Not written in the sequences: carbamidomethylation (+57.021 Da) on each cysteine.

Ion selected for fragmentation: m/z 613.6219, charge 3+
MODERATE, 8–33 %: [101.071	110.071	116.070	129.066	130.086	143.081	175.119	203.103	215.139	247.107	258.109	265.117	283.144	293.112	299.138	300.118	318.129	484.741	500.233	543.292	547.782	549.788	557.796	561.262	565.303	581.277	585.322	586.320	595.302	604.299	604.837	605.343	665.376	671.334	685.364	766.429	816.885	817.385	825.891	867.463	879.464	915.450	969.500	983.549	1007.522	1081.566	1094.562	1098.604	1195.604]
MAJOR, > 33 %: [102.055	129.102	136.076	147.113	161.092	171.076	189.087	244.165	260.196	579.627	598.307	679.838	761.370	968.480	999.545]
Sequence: STEYYTSQSYRPTQK
Est. probability: 0.99
Competing matches: n/a
Modified residues: none | Molecular formula: C80H119N21O29 | Precursor mass error: -2.4 ppm | Matched intensity: 46% | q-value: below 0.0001 | Neutral mass: 1837.844 Da | Residues the ladder does not order: S1-T2, S9-Q14
Fragment ions:
y(1)+	147.113
y(7)+	879.464
y(8)+	1007.522
y(9)+	1094.562
y(9)++	547.782
y(10)+	1195.604
y(10)++	598.307
y(11)++	679.838
y(12)++	761.370
y(13)++	825.891
b(2)+	189.087
b(3)+	318.129
y(1)-H2O+	129.102
y(1)-NH3+	130.086
y(13)-H2O++	816.885
b(2)-H2O+	171.076
b(3)-H2O+	300.118
a(2)+	161.092
immonium Q	101.071
immonium E	102.055
immonium Y	136.076
y(13)-H2O++ M+1	817.385

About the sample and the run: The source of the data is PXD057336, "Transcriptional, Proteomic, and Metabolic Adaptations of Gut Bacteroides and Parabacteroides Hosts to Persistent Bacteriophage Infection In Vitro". Enzyme used for proteolysis: trypsin. Run on Orbitrap Exploris 480, fragmented with HCD.